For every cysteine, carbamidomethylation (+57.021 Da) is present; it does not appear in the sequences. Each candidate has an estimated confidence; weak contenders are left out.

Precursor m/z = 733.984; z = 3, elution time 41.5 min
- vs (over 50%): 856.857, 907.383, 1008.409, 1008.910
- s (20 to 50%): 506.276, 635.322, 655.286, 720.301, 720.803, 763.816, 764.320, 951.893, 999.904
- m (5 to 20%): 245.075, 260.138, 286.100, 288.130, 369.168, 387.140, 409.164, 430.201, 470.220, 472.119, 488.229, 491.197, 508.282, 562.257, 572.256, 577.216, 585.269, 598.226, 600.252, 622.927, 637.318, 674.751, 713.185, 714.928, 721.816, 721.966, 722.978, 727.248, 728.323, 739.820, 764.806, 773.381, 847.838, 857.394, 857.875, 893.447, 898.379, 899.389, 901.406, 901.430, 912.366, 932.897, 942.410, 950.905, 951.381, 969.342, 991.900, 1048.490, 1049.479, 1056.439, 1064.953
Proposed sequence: ALDSTWSMMEFEHEPHPR
Estimated confidence: 99%
Chemical formula: C96H138N26O30S2 | Theoretical neutral mass: 2198.9514 Da | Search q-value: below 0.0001 | Measured neutral mass: 2198.930 Da | Order taken from the database: M8-E10, E12-H13, P15-R18
Labelled peaks: {"y4": 506.28, "y5": 635.32, "y7": 901.43, "y8": 1048.49, "y11²⁺": 720.30, "y12²⁺": 763.82, "y13²⁺": 856.86, "y14²⁺": 907.38, "y15²⁺": 950.91, "y16²⁺": 1008.41, "y17²⁺": 1064.95, "b5": 488.23, "b14²⁺": 847.84, "y14-H2O²⁺": 898.38, "y16-NH3²⁺": 999.90, "y17-NH3²⁺": 1056.44, "b4-H2O": 369.17, "b5-H2O": 470.22, "int. TW-CO": 260.14, "int. TW": 288.13, "y11²⁺+i": 720.80, "y12²⁺+i": 764.32, "y16²⁺+i": 1008.91}

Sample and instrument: Peptides were produced with trypsin as the protease. Instrument for these spectra: timsTOF Pro.